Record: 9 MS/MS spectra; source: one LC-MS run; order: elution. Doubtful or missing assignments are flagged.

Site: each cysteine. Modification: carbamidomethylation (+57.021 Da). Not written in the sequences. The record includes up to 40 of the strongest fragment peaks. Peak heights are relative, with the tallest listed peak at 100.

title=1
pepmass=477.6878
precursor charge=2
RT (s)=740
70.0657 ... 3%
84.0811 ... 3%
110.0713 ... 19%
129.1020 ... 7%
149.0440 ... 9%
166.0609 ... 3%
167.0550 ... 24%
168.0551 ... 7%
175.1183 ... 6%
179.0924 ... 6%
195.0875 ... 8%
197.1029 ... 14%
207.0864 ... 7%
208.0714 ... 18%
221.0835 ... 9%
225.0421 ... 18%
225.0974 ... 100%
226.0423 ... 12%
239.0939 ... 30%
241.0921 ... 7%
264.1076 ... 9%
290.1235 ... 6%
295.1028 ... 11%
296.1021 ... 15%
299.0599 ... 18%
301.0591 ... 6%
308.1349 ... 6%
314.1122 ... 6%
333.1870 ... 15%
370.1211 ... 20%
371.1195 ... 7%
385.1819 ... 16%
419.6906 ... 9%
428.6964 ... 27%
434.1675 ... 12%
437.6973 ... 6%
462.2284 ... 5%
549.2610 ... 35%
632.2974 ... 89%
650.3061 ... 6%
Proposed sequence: SHT(ph)SEGTR
Estimated confidence: 0.95
Not ruled out: none
Intensity explained: 55%
Observed mass: 953.361 Da
Interpreted peaks:
imm. H 110.0713
y1 175.1183
a2 197.1029
b2-H2O 207.0864
b2 225.0974
b3-H3PO4 308.1349
y3 333.1870
y7-H3PO4^2 385.1819
precursor-H3PO4^2 428.6964
y7^2 434.1675
y4 462.2284
y5 549.2610
y6-H3PO4 632.2974

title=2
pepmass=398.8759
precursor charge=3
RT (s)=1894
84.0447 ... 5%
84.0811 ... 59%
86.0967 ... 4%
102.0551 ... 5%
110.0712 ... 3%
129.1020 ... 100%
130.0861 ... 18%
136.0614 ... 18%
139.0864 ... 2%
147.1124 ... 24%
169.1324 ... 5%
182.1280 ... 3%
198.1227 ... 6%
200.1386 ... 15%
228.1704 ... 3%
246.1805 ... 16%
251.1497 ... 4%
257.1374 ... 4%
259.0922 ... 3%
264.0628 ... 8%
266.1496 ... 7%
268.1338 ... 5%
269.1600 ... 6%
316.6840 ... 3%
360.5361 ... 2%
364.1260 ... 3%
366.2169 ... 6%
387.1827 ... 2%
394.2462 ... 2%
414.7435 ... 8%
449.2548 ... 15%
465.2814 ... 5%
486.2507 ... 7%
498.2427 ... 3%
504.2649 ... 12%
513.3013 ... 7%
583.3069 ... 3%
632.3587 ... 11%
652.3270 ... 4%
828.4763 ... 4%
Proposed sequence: AKS(ph)PVKEEVK
Estimated confidence: 0.99
Not ruled out: none
Intensity explained: 81%
Observed mass: 1193.606 Da
Interpreted peaks:
imm. E-H2O 84.0447
imm. K-NH3 84.0811
imm. E 102.0551
y1-H2O 129.1020
y1-NH3 130.0861
y1 147.1124
b2-H2O 182.1280
b2 200.1386
y2-H2O 228.1704
y2 246.1805
b3-H3PO4 269.1600
y5^2 316.6840
internal S(ph)PV 364.1260
y6^2 366.2169
y7^2 414.7435
y8-H3PO4^2 449.2548
b5-H3PO4 465.2814
y4-H2O 486.2507
y8^2 498.2427
y4 504.2649
y9-H3PO4^2 513.3013
internal PVKEE 583.3069
y5 632.3587
y7 828.4763

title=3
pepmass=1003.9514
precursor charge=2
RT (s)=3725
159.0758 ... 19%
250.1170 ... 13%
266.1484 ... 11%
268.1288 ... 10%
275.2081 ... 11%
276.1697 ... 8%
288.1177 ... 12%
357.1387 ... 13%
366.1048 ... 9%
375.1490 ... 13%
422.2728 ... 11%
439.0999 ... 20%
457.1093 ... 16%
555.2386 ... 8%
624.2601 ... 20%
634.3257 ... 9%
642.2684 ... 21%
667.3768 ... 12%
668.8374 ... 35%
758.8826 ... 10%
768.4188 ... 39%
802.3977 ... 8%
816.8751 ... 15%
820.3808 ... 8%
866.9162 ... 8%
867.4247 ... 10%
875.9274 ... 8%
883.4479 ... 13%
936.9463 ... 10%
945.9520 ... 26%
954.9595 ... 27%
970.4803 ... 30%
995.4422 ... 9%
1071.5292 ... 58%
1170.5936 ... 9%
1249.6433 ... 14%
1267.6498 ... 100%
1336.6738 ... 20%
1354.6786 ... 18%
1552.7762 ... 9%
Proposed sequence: SAESPTS(ph)PVTSDTGSTFKK
Estimated confidence: 0.95
Not ruled out: none
Intensity explained: 73%
Observed mass: 2005.888 Da
Interpreted peaks:
b2 159.0758
y2 275.2081
internal FK 276.1697
b3 288.1177
b4-H2O 357.1387
internal PTS(ph) 366.1048
b4 375.1490
y3 422.2728
b6-H2O 555.2386
y12^2 634.3257
b7-H3PO4 642.2684
y6 667.3768
y13-H3PO4^2 668.8374
y7 768.4188
y15^2 816.8751
y17-H3PO4^2 875.9274
y8 883.4479
precursor-H3PO4^2 954.9595
y9 970.4803
precursor-NH3^2 995.4422
y10 1071.5292
y11 1170.5936
y12-H2O 1249.6433
y12 1267.6498
y13-H3PO4 1336.6738

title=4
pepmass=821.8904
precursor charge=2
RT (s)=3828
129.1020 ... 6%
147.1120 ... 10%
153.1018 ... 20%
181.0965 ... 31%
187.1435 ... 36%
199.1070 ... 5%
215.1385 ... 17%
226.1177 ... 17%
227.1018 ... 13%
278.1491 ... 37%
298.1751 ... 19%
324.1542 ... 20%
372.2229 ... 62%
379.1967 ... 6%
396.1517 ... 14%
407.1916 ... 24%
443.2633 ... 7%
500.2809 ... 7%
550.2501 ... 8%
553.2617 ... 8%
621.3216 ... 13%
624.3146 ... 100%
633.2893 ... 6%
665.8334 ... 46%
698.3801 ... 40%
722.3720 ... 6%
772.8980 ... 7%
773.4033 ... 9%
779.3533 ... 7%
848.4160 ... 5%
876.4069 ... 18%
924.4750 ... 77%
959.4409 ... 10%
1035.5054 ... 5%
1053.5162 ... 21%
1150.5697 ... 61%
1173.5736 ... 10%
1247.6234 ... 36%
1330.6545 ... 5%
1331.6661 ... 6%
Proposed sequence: TIT(ph)PPEPEPTGAPQK
Estimated confidence: 0.99
Not ruled out: none
Intensity explained: 84%
Observed mass: 1641.766 Da
Interpreted peaks:
y1-H2O 129.1020
y1 147.1120
internal PT-H2O 181.0965
a2 187.1435
internal PT 199.1070
b2 215.1385
internal PQ 226.1177
internal PE 227.1018
b3-H3PO4 298.1751
internal PPE 324.1542
y3 372.2229
b3 396.1517
y4 443.2633
y5 500.2809
internal PPEPE 550.2501
internal PEPTGA 553.2617
b6-H3PO4 621.3216
y12^2 624.3146
y13-H3PO4^2 665.8334
y7 698.3801
y14-H3PO4^2 722.3720
precursor-H3PO4^2 772.8980
precursor-H3PO4^2 13C 773.4033
y9 924.4750
y10-H2O 1035.5054
y10 1053.5162
y11 1150.5697
b12-H3PO4 1173.5736
y12 1247.6234
y13-H3PO4 1330.6545
y13-H3PO4 13C 1331.6661

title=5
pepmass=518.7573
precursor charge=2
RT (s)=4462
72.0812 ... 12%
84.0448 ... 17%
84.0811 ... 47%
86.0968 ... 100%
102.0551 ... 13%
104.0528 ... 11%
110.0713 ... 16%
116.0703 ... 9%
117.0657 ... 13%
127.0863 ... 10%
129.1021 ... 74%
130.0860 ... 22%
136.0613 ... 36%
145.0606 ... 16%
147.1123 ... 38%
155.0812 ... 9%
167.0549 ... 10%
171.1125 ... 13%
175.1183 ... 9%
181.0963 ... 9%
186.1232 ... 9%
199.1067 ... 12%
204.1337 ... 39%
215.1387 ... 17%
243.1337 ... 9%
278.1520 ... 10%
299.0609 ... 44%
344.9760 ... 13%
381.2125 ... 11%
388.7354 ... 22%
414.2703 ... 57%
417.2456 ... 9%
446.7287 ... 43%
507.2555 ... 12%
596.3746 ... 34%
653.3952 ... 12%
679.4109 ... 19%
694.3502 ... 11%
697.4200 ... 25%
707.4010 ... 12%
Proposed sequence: SGPTS(ph)LPLGK
Estimated confidence: 0.99
Not ruled out: none
Intensity explained: 64%
Observed mass: 1035.500 Da
Interpreted peaks:
imm. K-NH3 84.0811
imm. L/I 86.0968
a2 117.0657
internal GP-CO 127.0863
y1-H2O 129.1021
y1-NH3 130.0860
b2 145.0606
y1 147.1123
internal GP 155.0812
internal LG 171.1125
internal PT-H2O 181.0963
y2-H2O 186.1232
internal PT 199.1067
y2 204.1337
y4 414.2703
y8^2 446.7287
y6-H3PO4 596.3746
y6 694.3502
y7-H3PO4 697.4200

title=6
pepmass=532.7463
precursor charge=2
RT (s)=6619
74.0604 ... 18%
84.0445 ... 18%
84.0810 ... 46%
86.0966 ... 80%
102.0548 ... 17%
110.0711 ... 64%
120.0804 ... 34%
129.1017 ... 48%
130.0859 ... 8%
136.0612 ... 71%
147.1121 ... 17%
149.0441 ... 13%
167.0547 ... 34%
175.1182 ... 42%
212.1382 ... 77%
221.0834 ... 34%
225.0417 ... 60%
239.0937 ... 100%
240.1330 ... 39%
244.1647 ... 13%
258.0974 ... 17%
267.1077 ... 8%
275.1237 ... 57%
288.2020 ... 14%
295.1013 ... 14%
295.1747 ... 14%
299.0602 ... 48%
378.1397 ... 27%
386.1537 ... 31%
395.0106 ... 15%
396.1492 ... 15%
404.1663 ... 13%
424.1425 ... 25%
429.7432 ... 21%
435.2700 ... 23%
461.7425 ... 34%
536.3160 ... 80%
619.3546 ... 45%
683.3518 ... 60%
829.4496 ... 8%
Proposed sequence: TS(ph)LM(ox)TFLR
Estimated confidence: 0.80
Not ruled out: T(ph)SLM(ox)TFLR [0.20]
Observed mass: 1063.478 Da
Interpreted peaks under the best match:
a1 74.0604
imm. L/I 86.0966
imm. F 120.0804
y1 175.1182
y2 288.2020
y3 435.2700
y4 536.3160
y5-CH4SO 619.3546
y5 683.3518

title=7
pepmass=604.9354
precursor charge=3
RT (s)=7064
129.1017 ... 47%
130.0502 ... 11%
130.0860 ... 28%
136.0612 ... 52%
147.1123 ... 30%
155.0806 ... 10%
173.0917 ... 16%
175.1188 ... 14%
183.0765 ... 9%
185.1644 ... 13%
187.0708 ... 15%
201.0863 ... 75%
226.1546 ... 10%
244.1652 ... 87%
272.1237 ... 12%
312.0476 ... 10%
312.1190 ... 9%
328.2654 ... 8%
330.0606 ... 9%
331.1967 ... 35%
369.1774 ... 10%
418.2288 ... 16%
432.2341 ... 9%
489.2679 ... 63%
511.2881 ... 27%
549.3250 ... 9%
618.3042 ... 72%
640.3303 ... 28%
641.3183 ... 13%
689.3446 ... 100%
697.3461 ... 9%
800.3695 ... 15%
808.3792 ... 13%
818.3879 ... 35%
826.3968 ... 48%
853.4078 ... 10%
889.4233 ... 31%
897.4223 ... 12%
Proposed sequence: ASLGS(ph)LEGEAEAEASSPK
Estimated confidence: 0.55
Not ruled out: AS(ph)LGSLEGEAEAEASSPK [0.40]
Observed mass: 1811.784 Da
Interpreted peaks under the best match:
y1-H2O 129.1017
y1-NH3 130.0860
y1 147.1123
internal EA-CO 173.0917
internal EA-H2O 183.0765
internal EG 187.0708
internal EA 201.0863
y2-H2O 226.1546
y2 244.1652
internal AEA 272.1237
y3 331.1967
y4 418.2288
y5 489.2679
b6-H3PO4 511.2881
y6 618.3042
b7-H3PO4 640.3303
y7 689.3446
b8-H3PO4 697.3461
y8-H2O 800.3695
y8 818.3879
b9-H3PO4 826.3968
y9 889.4233
b10-H3PO4 897.4223

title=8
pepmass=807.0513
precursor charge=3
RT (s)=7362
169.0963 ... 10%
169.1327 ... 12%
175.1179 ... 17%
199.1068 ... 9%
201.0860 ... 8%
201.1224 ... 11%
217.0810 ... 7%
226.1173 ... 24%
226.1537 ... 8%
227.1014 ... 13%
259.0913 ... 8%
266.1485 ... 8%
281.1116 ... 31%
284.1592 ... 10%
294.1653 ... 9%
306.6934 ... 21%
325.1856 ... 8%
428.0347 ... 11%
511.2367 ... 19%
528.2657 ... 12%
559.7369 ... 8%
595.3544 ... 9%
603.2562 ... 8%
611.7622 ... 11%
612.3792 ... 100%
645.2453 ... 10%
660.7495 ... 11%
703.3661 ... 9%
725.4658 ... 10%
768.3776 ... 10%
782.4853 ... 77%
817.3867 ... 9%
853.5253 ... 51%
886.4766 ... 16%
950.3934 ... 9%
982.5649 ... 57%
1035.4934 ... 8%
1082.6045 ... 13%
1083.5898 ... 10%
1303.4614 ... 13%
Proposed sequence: QGWRPSS(ph)QEDSVEAGLPLQVR
Estimated confidence: 0.30
Not ruled out: QGWRPS(ph)SQEDSVEAGLPLQVR [0.30]; QGWRPSSQEDS(ph)VEAGLPLQVR [0.30]
Observed mass: 2418.132 Da
Interpreted peaks under the best match:
y1 175.1179
internal EA 201.0860
y5^2 306.6934
b4-NH3 511.2367
b4 528.2657
y5-NH3 595.3544
y5 612.3792
b11-H2O^2 660.7495
y6 725.4658
y7 782.4853
y8 853.5253
y9 982.5649

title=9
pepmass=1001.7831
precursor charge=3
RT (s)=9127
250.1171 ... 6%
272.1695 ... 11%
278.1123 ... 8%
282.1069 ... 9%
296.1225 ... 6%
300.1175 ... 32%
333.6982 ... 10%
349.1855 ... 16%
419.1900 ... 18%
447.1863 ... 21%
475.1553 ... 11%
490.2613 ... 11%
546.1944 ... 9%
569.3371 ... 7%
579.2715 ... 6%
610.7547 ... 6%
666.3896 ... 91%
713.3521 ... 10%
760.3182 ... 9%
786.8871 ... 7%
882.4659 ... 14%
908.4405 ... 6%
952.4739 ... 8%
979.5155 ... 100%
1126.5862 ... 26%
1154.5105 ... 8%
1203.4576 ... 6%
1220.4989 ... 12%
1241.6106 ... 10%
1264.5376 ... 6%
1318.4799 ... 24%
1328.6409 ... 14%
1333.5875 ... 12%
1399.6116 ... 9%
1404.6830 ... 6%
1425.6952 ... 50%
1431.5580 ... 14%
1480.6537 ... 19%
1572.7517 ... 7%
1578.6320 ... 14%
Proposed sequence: KTSFDQDS(ph)DVDIFPSDFPSEPPSLPR
Estimated confidence: 0.85
Not ruled out: KTS(ph)FDQDSDVDIFPSDFPSEPPSLPR [0.05]
Intensity explained: 81%
Observed mass: 3002.327 Da
Interpreted peaks under the best match:
y2 272.1695
internal PSD-H2O 282.1069
internal PSD 300.1175
y6^2 333.6982
internal FPSD 447.1863
y9^2 490.2613
y5 569.3371
b5 579.2715
b11-H3PO4^2 610.7547
y6 666.3896
y13^2 713.3521
y14^2 786.8871
y8 882.4659
y9 979.5155
y10 1126.5862
b10 1203.4576
b11-H3PO4 1220.4989
y11 1241.6106
b11 1318.4799
y12 1328.6409
b12-H3PO4 1333.5875
y13 1425.6952
b12 1431.5580
b13-H3PO4 1480.6537
y14 1572.7517
b13 1578.6320

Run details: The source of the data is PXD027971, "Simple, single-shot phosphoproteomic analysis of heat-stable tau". The study's record names Macaca mulatta and Rattus norvegicus. Heat-stable (boiled, high salt, beta-mercaptoethanol) brain lysate; DTT or TCEP reduction, iodoacetamide alkylation, trypsin digestion, C18 desalting; total or TiO2-enriched phosphopeptides; nanoAcquity C18 140 min gradient, Q Exactive Plus, top-20 DDA HCD. Conditions of this sample: material: dorsolateral prefrontal cortex; time: 28.6 years of age; age group: aged; extract: heat-stable fraction, TiO2 phosphopeptide enrichment. The proteins underwent trypsin digestion.